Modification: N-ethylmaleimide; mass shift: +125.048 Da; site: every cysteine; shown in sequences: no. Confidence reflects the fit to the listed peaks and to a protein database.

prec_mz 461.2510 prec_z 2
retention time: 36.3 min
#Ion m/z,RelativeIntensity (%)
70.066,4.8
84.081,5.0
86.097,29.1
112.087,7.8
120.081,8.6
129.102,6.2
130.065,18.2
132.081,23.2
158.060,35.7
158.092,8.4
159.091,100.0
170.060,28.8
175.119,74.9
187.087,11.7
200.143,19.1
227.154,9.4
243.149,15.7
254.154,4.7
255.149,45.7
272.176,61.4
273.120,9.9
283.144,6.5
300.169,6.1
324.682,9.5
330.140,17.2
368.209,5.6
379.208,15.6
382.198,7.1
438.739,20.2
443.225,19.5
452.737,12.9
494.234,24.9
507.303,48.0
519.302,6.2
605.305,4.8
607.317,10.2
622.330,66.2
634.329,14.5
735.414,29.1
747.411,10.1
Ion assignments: 507.303: y4 | 254.154: y4++ | 622.330: y5 +D | 735.414: y6 +L | 368.209: y6++ | 300.169: b2 +WL | 129.102: y1-H2O | 605.305: y5-NH3 | 272.176: a2 | 452.737: precursor-NH3++ | 84.081: Imm-K-NH3 | 86.097: Imm-L/I | 112.087: Imm-R-NH3 | 120.081: Imm-F | 159.091: Imm-W
Proposed sequence: WLDGFRK
Confidence: confident
Runners-up: nothing close
PTMs: none | Theoretical neutral mass: 920.4868 Da | Matched intensity: 46% | Bond coverage: 3 of 6 | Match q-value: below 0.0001 | Order not fixed by the main ion series: G4-K7

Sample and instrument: The sample is from Rattus norvegicus. Sample conditions: material: cardiac mitochondria; treatment: ex vivo ischemia-reperfusion; medium: hyperglycemic Krebs-Henseleit buffer. The sample was digested using trypsin. Note that the instrument was Q Exactive HF.